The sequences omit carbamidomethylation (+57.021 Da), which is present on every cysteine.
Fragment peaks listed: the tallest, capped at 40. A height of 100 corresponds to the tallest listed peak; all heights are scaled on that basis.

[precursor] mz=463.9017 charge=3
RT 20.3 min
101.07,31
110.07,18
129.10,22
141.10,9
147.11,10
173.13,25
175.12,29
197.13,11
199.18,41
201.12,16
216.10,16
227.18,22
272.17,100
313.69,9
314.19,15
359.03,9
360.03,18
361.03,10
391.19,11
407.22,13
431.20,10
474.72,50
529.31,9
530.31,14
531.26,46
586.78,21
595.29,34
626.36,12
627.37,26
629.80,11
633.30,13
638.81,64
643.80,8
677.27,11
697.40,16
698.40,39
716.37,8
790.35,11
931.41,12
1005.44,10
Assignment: LSQISGCSREPR, near certain
Mods: only the fixed ones
Formula: C55H96N20O20S
Intensity explained: 54%
Bonds covered: 7 of 11
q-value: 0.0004
Taxon: Sparus aurata
Stretches of unproven order: G6-E10
Matched peaks: 101.07 is imm Q, 173.13 is a2, 175.12 is y1, 201.12 is b2, 216.10 is SQ internal, 272.17 is y2, 431.20 is y7 2+, 474.72 is y8 2+, 531.26 is y9 2+, 586.78 is y10-NH3 2+, 595.29 is y10 2+, 629.80 is y11-H2O 2+, 638.81 is y11 2+, 931.41 is y8-NH3

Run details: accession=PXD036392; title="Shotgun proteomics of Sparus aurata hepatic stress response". Species: Sparus aurata. Recorded for this sample: material: liver; trial: net handling; time: 45 days. Protein digestion was performed with trypsin. For these measurements the instrument was Q Exactive.